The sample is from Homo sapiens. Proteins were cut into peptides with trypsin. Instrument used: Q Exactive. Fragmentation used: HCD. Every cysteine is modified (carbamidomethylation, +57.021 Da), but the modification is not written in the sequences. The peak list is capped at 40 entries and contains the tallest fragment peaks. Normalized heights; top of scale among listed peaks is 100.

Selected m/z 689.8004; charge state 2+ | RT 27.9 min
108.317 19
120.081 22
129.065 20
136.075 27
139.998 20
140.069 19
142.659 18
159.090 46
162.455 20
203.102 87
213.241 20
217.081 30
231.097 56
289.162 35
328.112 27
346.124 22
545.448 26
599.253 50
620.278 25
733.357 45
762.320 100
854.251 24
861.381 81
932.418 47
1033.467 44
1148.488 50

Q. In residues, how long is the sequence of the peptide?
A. Residue count: 11.

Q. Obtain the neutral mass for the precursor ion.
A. 1377.586 Da = 2 × (m/z − 1.00728).

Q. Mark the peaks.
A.
| m/z | ion |
|---|---|
| 599.253 | y4 |
| 762.320 | y5 +Y |
| 861.381 | y6 +V |
| 932.418 | y7 +A |
| 1033.467 | y8 +T |
| 1148.488 | y9 +D |
| 231.097 | b2 +TE |
| 346.124 | b3 +D |
| 328.112 | b3-18 |
| 203.102 | a2 |
| 217.081 | internal-DT |
| 136.075 | imm. Y |

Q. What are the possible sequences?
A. TEDTAVYYCTR
Reliability: 99%
Not ruled out: none in contention

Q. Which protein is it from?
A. Immunoglobulin heavy variable 3-49 (IGHV3-49, A0A0A0MS15), residues 109 to 119 (other genes whose proteins hold it: 1).

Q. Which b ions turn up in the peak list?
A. b2 and b3.